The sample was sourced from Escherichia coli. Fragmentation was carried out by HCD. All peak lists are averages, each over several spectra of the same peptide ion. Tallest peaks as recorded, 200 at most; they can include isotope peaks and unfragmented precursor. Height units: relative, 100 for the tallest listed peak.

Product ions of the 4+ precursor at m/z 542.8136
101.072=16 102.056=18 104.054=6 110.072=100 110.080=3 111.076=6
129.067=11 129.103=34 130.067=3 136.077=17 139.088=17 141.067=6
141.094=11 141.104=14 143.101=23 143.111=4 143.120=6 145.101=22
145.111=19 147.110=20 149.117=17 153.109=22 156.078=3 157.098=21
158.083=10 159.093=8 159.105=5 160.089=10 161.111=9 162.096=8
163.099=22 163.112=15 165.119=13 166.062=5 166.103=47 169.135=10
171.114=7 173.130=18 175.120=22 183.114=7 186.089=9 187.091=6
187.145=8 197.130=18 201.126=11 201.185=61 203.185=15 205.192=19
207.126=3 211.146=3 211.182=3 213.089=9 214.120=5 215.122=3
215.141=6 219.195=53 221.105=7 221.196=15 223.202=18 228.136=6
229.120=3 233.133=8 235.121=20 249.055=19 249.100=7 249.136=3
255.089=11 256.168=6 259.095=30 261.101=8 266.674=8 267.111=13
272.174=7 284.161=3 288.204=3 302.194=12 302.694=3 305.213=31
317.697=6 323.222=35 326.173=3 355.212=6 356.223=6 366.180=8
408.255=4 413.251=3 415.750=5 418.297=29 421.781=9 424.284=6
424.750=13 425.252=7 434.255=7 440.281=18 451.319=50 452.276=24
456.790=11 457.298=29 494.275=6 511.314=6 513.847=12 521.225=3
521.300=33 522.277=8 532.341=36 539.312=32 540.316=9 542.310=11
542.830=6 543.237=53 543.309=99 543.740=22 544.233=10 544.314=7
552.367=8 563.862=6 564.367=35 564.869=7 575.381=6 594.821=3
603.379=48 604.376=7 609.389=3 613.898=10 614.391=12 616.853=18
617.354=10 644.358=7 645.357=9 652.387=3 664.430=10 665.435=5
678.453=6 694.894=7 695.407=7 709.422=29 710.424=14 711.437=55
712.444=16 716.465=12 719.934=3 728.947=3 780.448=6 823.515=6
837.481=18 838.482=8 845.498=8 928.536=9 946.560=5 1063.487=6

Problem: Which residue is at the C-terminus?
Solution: Lysine, written K.

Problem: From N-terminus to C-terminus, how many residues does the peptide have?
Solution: Peptide length = 15 residues.

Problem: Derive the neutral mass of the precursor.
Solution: Subtract 1.00728 from the m/z and multiply the result by 4: 2167.225 Da.

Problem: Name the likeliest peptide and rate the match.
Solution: (itraq8)-FSLGAGVGVVEHPYK(itraq8), probability 99%

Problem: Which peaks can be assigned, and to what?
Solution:
imm(E) 102.056
imm(H) 110.072
imm(H) M+1 111.076
imm(Y) 136.077
int(GAG) 186.089
int(GVG) 214.120
int(AGV) 228.136
int(VGV) 256.168
intact tag 305.213
y3 2+ 356.223
int(VEH) 366.180
a1 424.284
y4 2+ 424.750
y4 2+ M+1 425.252
y1 451.319
b1 452.276
a2 511.314
b2-H2O 521.300
b2 539.312
b2 M+1 540.316
y2 614.391
y8 2+ 616.853
y8 2+ M+1 617.354
b3 652.387
y10 2+ 694.894
y10 2+ M+1 695.407
b4 709.422
b4 M+1 710.424
y3 711.437
y3 M+1 712.444
b5 780.448
b6 837.481
b6 M+1 838.482

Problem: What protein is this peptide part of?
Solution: MltA-interacting protein (mipA, P0A908), residues 26 to 40.

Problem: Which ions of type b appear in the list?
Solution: b1, b2, b3, b4, b5 and b6.